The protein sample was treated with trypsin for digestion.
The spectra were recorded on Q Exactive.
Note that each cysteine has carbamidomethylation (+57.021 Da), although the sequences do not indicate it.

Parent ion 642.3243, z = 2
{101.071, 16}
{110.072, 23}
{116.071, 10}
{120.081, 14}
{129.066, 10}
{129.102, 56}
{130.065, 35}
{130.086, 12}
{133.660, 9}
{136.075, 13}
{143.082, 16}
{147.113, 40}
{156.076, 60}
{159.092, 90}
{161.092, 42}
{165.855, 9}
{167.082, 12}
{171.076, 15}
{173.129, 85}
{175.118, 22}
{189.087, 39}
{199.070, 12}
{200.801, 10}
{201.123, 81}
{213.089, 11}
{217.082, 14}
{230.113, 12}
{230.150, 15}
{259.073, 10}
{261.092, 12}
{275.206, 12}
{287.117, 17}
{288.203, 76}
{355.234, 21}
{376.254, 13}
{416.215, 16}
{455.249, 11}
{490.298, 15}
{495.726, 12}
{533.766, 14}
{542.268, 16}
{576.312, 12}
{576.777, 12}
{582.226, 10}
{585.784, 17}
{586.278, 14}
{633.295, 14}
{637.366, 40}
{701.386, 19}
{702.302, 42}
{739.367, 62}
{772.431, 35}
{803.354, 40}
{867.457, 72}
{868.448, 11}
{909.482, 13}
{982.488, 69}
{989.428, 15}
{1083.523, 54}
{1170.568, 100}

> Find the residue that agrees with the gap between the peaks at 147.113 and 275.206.
For a gap of 128.093, the match is lysine (K), with residue mass 128.095.

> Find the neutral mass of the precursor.
By the relation M = (m/z − 1.00728) × 2, M is 1282.634 Da.

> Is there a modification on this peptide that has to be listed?
No, none.

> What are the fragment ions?
147.113 -> y1; 275.206 -> y2; 376.254 -> y3; 490.298 -> y4; 637.366 -> y5; 867.457 -> y7; 982.488 -> y8; 1083.523 -> y9; 542.268 -> y9^2; 1170.568 -> y10; 585.784 -> y10^2; 201.123 -> b2; 129.102 -> y1-H2O; 130.086 -> y1-NH3; 576.777 -> y10-H2O^2; 173.129 -> a2; 120.081 -> immonium F

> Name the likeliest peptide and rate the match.
ISTDTEFNTKK - 99%

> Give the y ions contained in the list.
y1, y2, y3, y4, y5, y7, y8, y9 and y10.

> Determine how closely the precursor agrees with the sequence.
Calc. m/z 642.3275, error -5.0 ppm.

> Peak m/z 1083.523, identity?
The peak at m/z 1083.523 comes from y9, that is, the last 9 residues (TDTEFNTKK), charge 1+.

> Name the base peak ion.
The signal at m/z 1170.568 corresponds to y10, namely the last 10 residues (STDTEFNTKK), charge 1+.